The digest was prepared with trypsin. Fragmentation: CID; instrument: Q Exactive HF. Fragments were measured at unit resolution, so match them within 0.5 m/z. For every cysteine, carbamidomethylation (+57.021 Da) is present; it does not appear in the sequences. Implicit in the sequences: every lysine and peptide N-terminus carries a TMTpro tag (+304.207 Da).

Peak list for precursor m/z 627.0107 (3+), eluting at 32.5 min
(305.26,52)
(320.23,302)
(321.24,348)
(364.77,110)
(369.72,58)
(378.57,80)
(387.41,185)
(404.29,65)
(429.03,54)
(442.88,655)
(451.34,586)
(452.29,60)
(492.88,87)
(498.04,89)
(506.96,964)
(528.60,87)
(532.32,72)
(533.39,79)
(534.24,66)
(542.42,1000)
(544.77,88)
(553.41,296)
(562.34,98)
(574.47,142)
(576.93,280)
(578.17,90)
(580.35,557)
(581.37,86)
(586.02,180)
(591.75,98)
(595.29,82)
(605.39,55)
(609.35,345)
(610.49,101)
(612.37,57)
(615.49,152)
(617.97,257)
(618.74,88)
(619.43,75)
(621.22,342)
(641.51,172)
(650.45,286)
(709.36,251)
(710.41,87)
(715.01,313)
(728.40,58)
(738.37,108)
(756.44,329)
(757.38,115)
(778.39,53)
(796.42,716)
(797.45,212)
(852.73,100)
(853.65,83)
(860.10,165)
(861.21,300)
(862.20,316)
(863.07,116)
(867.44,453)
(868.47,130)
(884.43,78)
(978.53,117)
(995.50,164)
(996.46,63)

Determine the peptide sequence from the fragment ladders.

The precursor, m/z 627.0107 with charge state 3+, has neutral mass 1878.010 Da.

Reading from the C-terminal end, the y series starts at water plus a proton (19.018):
y1 451.34: +432.32 = K(+304.21)
y2 580.35: +129.01 = E
y3 709.36: +129.01 = E
y4 796.42: +87.06 = S
y5 867.44: +71.02 = A
y6 995.50: +128.06 = Q
From the end of the y ladder to the whole peptide (MH+): 883.52 = a gap that may be F + K(+304.21), or K(+304.21) + M(+15.99), after taking off the terminal +304.21 (this step gives no order)

b ladder as read from the N-terminus, with a proton (1.007) as the base:
b1 404.29: +403.28 = V with the terminal +304.21
b2 532.32: +128.03 = Q
b3 619.43: +87.11 = S
b4 756.44: +137.01 = H
b5 884.43: +127.99 = Q

With a calculated mass of 1878.009 Da, VQSHQQASEEK is the matched peptide.

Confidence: near certain
Ions assigned: 451.34 (y1); 580.35 (y2); 709.36 (y3); 796.42 (y4); 867.44 (y5); 995.50 (y6); 492.88 (y10+++); 404.29 (b1); 532.32 (b2); 619.43 (b3); 756.44 (b4); 884.43 (b5); 442.88 (b5++); 506.96 (b6++); 542.42 (b7++); 586.02 (b8++); 650.45 (b9++); 715.01 (b10++); 778.39 (y4-H2O); 978.53 (y6-NH3); 553.41 (y7-H2O++); 533.39 (b7-H2O++); 576.93 (b8-H2O++); 641.51 (b9-H2O++); 728.40 (a4); 562.34 (y7++ or y2-H2O); 738.37 (y10++ or b4-H2O); 621.22 (precursor-H2O+++); 452.29 (y1 isotope); 581.37 (y2 isotope); 710.41 (y3 isotope); 757.38 (b4 isotope); 797.45 (y4 isotope); 868.47 (y5 isotope); 996.46 (y6 isotope)